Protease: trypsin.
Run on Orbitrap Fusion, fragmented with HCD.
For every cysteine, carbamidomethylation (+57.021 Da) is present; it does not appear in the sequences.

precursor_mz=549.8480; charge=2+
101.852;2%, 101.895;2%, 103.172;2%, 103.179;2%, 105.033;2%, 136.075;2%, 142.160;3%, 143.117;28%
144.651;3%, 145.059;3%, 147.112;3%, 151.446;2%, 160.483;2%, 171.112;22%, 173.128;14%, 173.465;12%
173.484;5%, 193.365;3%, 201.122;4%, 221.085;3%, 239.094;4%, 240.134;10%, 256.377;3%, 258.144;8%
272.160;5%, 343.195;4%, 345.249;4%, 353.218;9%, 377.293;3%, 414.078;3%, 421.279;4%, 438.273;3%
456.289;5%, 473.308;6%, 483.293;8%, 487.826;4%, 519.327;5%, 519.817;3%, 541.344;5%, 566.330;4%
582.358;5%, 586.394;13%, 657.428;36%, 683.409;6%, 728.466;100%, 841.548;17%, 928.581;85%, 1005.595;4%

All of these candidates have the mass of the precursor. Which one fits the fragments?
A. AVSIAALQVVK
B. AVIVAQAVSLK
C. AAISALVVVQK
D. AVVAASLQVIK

Choice A (AVSIAALQVVK).

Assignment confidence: near certain
Marked peaks: 143.117 (a2), 147.112 (y1), 171.112 (b2), 173.128 (internal-SI-CO), 201.122 (internal-SI), 240.134 (b3-H2O), 258.144 (b3), 272.160 (internal-SIA), 343.195 (internal-SIAA), 345.249 (y3), 353.218 (b4-H2O), 421.279 (y8++), 473.308 (y4), 586.394 (y5), 657.428 (y6), 728.466 (y7), 841.548 (y8), 928.581 (y9)